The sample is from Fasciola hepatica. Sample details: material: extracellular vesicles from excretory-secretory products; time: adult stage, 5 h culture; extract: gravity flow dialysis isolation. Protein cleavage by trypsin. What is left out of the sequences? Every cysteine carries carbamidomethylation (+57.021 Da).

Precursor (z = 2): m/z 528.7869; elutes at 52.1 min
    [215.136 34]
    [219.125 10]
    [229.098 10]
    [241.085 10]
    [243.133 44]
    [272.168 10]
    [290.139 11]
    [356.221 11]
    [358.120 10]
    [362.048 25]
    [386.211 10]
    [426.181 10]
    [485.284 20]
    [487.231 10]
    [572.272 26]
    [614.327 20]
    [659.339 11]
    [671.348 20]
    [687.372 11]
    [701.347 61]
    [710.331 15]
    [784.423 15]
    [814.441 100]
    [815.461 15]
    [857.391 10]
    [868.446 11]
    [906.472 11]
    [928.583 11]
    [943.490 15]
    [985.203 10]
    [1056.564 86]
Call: LELSEVNPR (99%)
Modified residues: none | Formula: C45H77N13O16 | Monoisotopic mass: 1055.5611 Da | Backbone bonds with an ion: 7 of 8 | Protein's organism: Fasciola hepatica
Ion assignments:
272.168: y2
386.211: y3
485.284: y4
614.327: y5
701.347: y6
814.441: y7
943.490: y8
243.133: b2
356.221: b3
671.348: b6
215.136: a2
1056.564: precursor